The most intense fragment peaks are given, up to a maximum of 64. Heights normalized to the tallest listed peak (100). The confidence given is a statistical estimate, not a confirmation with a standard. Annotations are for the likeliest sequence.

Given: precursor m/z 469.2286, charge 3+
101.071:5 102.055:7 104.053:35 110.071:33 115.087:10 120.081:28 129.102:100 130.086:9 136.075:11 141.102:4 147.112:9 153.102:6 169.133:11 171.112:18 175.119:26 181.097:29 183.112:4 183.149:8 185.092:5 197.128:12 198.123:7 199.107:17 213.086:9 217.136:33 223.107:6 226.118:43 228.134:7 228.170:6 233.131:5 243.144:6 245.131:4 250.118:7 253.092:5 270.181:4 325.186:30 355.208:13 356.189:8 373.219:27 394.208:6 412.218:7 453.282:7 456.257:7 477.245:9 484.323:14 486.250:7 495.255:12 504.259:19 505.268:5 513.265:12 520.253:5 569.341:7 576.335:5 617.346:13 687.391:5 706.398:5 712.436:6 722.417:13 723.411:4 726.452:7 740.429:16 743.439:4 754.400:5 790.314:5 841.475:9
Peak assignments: 104.053 -> imm M, 110.071 -> imm H, 136.075 -> imm Y, 175.119 -> y1, 197.128 -> b2-CH4SO, 233.131 -> a2, 355.208 -> y3-H2O, 356.189 -> y3-NH3, 373.219 -> y3, 486.250 -> y4-H2O, 504.259 -> y4, 617.346 -> y5, 754.400 -> y6
Candidates:
#1 M[Oxidation]LNYNHLMPTR (prob. 0.98)
Error: -0.2 ppm | Intensity explained: 26% | Bonds covered: 5 of 10 | Protein match: 60S ribosomal protein L27 (5575037, A0A903UPI9) | Protein positions: 74-84 | Taxon: Aedes aegypti | Observed mass: 1404.664 Da | Order not fixed by the main ion series: M1-N5, P9-T10

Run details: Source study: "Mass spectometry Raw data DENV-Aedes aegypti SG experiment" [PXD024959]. Species listed for the study: Aedes aegypti and Dengue virus. Digest: trypsin.